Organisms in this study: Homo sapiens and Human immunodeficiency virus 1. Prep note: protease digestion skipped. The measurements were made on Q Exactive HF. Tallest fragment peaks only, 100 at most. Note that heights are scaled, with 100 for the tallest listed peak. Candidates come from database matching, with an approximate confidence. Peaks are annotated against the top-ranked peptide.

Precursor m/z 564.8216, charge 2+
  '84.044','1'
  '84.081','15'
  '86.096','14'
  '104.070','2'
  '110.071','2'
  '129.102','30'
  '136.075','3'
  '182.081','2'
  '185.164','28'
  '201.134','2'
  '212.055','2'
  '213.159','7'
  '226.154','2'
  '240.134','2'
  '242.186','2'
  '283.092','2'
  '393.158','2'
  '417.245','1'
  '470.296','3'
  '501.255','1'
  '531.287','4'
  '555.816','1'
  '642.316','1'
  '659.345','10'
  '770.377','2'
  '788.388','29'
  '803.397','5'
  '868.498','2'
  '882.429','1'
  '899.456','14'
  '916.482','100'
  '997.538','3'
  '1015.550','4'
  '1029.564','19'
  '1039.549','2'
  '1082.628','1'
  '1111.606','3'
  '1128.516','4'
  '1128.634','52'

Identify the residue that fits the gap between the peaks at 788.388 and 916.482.
Spacing 128.094 -> lysine (K), residue mass 128.095.

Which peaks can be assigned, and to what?
84.044 immonium E-18; 84.081 immonium K-17; 86.096 immonium L/I; 185.164 a2; 213.159 b2; 242.186 IK internal; 417.245 y3; 470.296 b4; 531.287 y4; 555.816 prec-18^2+; 642.316 y5-17; 659.345 y5; 770.377 y6-18; 788.388 y6; 868.498 b7; 899.456 y7-17; 916.482 y7; 997.538 b8; 1029.564 y8; 1128.634 prec

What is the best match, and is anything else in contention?
VIKEQNREL, probability 99%

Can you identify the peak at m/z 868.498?
At m/z 868.498 the ion is b7, which denotes the first 7 residues (VIKEQNR), charge 1+.

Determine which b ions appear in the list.
b2, b4, b7 and b8.

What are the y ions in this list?
y3, y4, y5, y6, y7 and y8.